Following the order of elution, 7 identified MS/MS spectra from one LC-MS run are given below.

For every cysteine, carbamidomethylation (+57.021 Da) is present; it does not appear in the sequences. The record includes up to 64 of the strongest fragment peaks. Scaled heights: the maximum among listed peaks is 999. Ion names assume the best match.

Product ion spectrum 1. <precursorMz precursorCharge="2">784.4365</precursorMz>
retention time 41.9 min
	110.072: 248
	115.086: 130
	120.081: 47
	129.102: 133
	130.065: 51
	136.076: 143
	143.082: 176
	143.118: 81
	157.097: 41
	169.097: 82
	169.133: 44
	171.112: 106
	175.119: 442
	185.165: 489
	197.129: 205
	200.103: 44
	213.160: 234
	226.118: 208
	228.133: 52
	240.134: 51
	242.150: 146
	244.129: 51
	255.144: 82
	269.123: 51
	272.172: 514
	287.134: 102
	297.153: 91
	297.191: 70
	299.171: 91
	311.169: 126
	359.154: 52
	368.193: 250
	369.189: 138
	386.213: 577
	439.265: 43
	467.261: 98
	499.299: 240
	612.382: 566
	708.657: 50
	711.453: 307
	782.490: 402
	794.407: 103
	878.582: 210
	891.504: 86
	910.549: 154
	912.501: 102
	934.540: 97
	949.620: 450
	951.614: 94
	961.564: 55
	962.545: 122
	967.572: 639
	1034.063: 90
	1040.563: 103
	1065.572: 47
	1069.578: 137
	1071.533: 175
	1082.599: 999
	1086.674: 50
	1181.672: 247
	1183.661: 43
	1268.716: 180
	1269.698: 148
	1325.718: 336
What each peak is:
* 175.119 = y1
* 272.172 = y2
* 386.213 = y3
* 499.299 = y4
* 612.382 = y5
* 711.453 = y6
* 782.490 = y7
* 910.549 = y8
* 967.572 = y9
* 1082.599 = y10
* 1325.718 = y13
* 143.082 = b2
* 242.150 = b3
* 299.171 = b4
* 255.144 = y2-NH3
* 369.189 = y3-NH3
* 1065.572 = y10-NH3
* 368.193 = b5-H2O
* 467.261 = b6-H2O
* 115.086 = a2
* 129.102 = int. VG-CO
* 143.118 = int. AV-CO
* 157.097 = int. VG
* 171.112 = int. AV
* 185.165 = int. VL-CO
* 200.103 = int. QA
* 213.160 = int. VL
* 226.118 = int. VGS-H2O
* 228.133 = int. IN
* 244.129 = int. VGS
* 359.154 = int. GSVD
Leading candidate: AAVGSVDGQAVLINPR picked at isotope +1
Chance of being right: 0.99
Could also be: none in contention

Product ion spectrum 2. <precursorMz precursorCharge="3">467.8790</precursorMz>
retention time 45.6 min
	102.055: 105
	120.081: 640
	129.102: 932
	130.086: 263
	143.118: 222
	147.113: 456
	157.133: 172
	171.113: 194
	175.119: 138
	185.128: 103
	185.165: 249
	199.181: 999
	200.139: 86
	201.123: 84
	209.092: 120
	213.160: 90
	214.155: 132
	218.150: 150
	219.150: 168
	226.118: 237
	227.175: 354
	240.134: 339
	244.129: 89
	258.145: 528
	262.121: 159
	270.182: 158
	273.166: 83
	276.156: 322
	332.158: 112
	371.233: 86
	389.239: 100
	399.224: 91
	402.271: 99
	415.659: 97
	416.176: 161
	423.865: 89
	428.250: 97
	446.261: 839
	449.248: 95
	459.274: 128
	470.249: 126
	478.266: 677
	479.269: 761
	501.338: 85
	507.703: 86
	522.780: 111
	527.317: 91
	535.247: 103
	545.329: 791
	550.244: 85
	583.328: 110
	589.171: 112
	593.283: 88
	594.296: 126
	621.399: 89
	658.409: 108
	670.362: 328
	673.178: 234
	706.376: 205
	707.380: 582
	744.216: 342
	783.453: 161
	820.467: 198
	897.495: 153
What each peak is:
* 147.113 = y1
* 276.156 = y2
* 389.239 = y3
* 446.261 = y4
* 545.329 = y5
* 273.166 = y5^2
* 658.409 = y6
* 244.129 = b2
* 673.178 = b6
* 744.216 = b7
* 129.102 = y1-H2O
* 130.086 = y1-NH3
* 258.145 = y2-H2O
* 371.233 = y3-H2O
* 428.250 = y4-H2O
* 527.317 = y5-H2O
* 226.118 = b2-H2O
* 270.182 = int. IVG
* 399.224 = int. VGLE
* 102.055 = immonium E
* 120.081 = immonium F
Leading candidate: DKGDFGAIVGLEK, carrying an iron(III) ion in place of three protons (+52.911 Da) at an undetermined site
Chance of being right: 0.90
Could also be: none in contention

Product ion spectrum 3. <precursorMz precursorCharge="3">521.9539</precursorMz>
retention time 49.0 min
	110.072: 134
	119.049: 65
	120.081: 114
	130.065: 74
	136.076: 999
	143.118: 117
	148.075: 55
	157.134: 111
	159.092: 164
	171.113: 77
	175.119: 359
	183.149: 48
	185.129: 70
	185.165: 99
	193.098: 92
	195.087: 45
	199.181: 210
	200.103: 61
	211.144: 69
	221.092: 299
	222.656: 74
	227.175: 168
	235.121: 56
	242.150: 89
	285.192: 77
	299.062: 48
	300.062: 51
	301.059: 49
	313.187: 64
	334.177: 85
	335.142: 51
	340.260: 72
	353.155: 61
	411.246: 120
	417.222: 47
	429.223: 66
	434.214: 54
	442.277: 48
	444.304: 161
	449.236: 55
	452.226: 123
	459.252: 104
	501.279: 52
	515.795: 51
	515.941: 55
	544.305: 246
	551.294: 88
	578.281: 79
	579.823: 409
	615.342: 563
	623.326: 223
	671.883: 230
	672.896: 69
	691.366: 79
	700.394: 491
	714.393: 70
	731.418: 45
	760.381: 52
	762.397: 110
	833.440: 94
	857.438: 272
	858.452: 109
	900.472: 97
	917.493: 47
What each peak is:
* 175.119 = y1
* 444.304 = y3
* 222.656 = y3^2
* 731.418 = y6
* 917.493 = y7
* 459.252 = y7^2
* 515.795 = y8^2
* 544.305 = y9^2
* 579.823 = y10^2
* 615.342 = y11^2
* 671.883 = y12^2
* 700.394 = y13^2
* 221.092 = b2
* 334.177 = b3
* 714.393 = y6-NH3
* 900.472 = y7-NH3
* 193.098 = a2
* 515.941 = p-NH3^3
* 143.118 = int. GL-CO
* 157.134 = int. LA-CO
* 171.113 = int. GL
* 185.129 = int. LA
* 200.103 = int. AAG
* 242.150 = int. GLA
* 313.187 = int. GLAA
* 136.076 = immonium Y
* 159.092 = immonium W
Leading candidate: YGLAAGIWTADIRR picked at isotope +1
Chance of being right: 0.99
Could also be: none in contention

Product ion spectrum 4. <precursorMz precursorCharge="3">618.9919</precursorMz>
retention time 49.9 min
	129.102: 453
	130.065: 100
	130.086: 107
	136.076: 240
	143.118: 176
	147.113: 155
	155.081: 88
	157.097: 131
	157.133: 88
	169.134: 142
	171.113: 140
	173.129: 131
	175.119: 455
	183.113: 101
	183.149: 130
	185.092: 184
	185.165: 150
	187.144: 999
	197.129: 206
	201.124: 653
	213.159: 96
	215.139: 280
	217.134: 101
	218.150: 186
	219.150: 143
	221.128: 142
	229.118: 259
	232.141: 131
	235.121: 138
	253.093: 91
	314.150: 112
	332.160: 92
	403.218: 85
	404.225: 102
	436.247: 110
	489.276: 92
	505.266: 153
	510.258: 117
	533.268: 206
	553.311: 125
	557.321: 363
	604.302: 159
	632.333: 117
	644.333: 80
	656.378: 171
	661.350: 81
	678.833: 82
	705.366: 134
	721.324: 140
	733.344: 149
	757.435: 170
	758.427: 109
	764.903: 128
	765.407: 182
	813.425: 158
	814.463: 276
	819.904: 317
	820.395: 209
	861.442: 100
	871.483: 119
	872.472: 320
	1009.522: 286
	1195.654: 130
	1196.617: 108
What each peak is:
* 175.119 = y1
* 557.321 = y4
* 757.435 = y6
* 872.472 = y7
* 1009.522 = y8
* 505.266 = y8^2
* 764.903 = y13^2
* 813.425 = y14^2
* 229.118 = b2
* 201.124 = a2
* 314.150 = int. PSF-H2O
* 332.160 = int. PSF
* 765.407 = y13^2 13C
Leading candidate: VEPSFVSVHDTVPVWR picked at isotope +1
Chance of being right: 0.99
Could also be: none in contention

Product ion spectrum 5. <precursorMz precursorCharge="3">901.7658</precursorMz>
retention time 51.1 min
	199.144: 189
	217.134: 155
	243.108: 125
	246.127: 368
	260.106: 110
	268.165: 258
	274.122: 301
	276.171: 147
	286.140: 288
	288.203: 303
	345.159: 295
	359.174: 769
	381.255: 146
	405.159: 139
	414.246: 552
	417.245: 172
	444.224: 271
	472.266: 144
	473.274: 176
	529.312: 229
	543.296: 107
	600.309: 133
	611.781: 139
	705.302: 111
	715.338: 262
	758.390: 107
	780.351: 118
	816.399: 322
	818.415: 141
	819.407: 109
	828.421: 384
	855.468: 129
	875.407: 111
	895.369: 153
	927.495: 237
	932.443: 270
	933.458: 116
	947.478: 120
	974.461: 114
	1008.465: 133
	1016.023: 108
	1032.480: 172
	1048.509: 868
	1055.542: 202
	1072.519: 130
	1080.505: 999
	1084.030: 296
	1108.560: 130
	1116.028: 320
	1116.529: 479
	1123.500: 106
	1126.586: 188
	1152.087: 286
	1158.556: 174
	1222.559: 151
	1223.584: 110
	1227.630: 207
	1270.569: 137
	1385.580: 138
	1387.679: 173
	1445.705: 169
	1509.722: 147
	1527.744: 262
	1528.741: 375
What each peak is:
* 417.245 = y4
* 875.407 = y8
* 1080.505 = y19^2
* 1116.028 = y20^2
* 199.144 = b2
* 359.174 = b3
* 543.296 = b5
* 1445.705 = y13-CH4SO
* 1048.509 = y19-CH4SO^2
* 1084.030 = y20-CH4SO^2
* 345.159 = int. CIA
* 444.224 = int. VCIA
* 1116.529 = y20^2 13C
Leading candidate: VVCIAPGTFFTPAYRM(ox)EEAEAQAK picked at isotope +1
Chance of being right: 0.90
Could also be: none in contention

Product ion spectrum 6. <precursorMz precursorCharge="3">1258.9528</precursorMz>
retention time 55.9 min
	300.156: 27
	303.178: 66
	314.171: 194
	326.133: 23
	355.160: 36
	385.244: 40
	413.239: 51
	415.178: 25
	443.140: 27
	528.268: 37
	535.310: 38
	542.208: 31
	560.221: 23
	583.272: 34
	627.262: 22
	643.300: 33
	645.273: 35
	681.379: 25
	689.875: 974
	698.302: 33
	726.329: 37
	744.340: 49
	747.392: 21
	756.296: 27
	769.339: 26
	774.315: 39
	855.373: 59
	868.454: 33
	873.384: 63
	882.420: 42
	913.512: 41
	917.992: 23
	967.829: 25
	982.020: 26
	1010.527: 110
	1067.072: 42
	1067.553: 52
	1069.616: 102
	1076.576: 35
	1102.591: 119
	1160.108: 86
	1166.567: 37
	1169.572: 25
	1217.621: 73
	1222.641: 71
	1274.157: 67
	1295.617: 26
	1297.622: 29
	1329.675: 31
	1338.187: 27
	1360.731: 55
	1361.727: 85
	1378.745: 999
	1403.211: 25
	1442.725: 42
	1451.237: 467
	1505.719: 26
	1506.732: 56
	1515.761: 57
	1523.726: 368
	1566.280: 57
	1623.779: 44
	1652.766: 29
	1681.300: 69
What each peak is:
* 303.178 = y2
* 913.512 = y8
* 1069.616 = y9
* 535.310 = y9^2
* 1378.745 = y12
* 689.875 = y12^2
* 747.392 = y13^2
* 868.454 = y15^2
* 917.992 = y16^2
* 982.020 = y18^2
* 1010.527 = y19^2
* 1067.072 = y20^2
* 1102.591 = y21^2
* 1160.108 = y22^2
* 1217.621 = y23^2
* 1274.157 = y24^2
* 1338.187 = y25^2
* 1451.237 = y27^2
* 1515.761 = y28^2
* 1566.280 = y29^2
* 1623.779 = y30^2
* 1681.300 = y31^2
* 314.171 = b3
* 413.239 = b4
* 528.268 = b5
* 643.300 = b6
* 744.340 = b7
* 873.384 = b8
* 1360.731 = y12-H2O
* 1361.727 = y12-NH3
* 1329.675 = y25-NH3^2
* 1442.725 = y27-NH3^2
* 726.329 = b7-H2O
* 855.373 = b8-H2O
* 385.244 = a4
* 300.156 = int. AEV
* 355.160 = int. PEQ
* 583.272 = int. PEQLD
* 698.302 = int. PEQLDD
Leading candidate: LAEVDDTEPEQLDDALGGAVELDPPDRPLSLAEQR picked at isotope +1
Chance of being right: 0.99
Could also be: none in contention

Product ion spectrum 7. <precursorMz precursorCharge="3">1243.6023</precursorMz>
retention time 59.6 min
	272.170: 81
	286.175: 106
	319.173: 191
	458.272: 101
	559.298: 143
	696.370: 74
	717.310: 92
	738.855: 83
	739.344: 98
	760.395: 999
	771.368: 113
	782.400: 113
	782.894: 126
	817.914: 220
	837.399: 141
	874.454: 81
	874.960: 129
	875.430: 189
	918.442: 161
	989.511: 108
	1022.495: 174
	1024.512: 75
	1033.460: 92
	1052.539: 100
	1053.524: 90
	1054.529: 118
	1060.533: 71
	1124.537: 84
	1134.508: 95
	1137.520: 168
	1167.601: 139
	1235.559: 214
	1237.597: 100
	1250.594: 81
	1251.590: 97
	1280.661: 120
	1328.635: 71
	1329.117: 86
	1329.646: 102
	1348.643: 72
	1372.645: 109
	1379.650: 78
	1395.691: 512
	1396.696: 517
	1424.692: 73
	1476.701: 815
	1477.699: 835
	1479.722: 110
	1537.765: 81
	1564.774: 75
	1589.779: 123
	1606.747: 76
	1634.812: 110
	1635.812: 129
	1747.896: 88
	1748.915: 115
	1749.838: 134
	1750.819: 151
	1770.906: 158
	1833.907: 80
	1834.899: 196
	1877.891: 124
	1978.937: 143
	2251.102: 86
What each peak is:
* 319.173 = y3
* 760.395 = y8
* 875.430 = y9
* 1022.495 = y10
* 1137.520 = y11
* 1250.594 = y12
* 1379.650 = y13
* 1476.701 = y14
* 738.855 = y14^2
* 1589.779 = y15
* 1749.838 = y16
* 1877.891 = y18
* 1978.937 = y19
* 559.298 = b5
* 1052.539 = b10
* 1167.601 = b11
* 1280.661 = b12
* 1395.691 = b13
* 782.400 = b15^2
* 1634.812 = b16
* 817.914 = b16^2
* 1747.896 = b17
* 874.454 = b17^2
* 1328.635 = y26-H2O^2
* 1329.117 = y26-NH3^2
* 286.175 = int. AIT
* 717.310 = int. PELDFD
* 874.960 = b17^2 13C
* 1251.590 = y12 13C
* 1396.696 = b13 13C
* 1477.699 = y14 13C
* 1635.812 = b16 13C
Leading candidate: RPASFPPLADDLDPAAITGACLPELDFDPSSAVGRS picked at isotope +3
Chance of being right: 0.90
Could also be: none in contention

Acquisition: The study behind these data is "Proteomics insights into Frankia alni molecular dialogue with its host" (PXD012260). The biological material was derived from Frankia alni ACN14a. Recorded for this sample: strain: ACN14a. Enzyme used for proteolysis: trypsin. The peptides were measured on Q Exactive.